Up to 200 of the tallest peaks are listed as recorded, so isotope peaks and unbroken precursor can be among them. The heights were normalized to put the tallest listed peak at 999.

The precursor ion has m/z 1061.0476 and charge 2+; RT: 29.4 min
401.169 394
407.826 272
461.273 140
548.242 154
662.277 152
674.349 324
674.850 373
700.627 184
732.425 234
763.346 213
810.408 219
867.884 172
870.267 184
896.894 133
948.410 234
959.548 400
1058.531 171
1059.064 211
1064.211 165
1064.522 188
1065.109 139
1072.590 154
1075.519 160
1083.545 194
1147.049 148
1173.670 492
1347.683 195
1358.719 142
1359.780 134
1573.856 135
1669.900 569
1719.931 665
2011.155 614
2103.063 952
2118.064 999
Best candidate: (cam)-DDLFNTNATIVQSLATAAAK
Estimated confidence: 0.40
Precursor neutral mass: 2120.081 Da
Peak labels:
| m/z | ion |
|---|---|
| 1173.67 | y12 |
| 959.55 | y10 |
| 401.17 | b3 |
| 732.43 | y8 |
| 948.41 | b8 |
| 548.24 | b4 |
| 662.28 | b5 |
| 461.27 | y5 |
| 1573.86 | y16 |

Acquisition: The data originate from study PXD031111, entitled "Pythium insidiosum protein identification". Material from Pythium sp. PV So7 was analysed. The study profiles the secreted/extracellular proteome (secretome) of the human and animal pathogenic oomycete Pythium insidiosum, strain Pi-S, a clinical isolate. Cell-free culture filtrates from cultures grown at ambient (25 °C) and body (37 °C) temperature were analysed in duplicate to find temperature-responsive secreted proteins. Enzyme: trypsin. Source instrument: Bruker Daltonics micrOTOF series.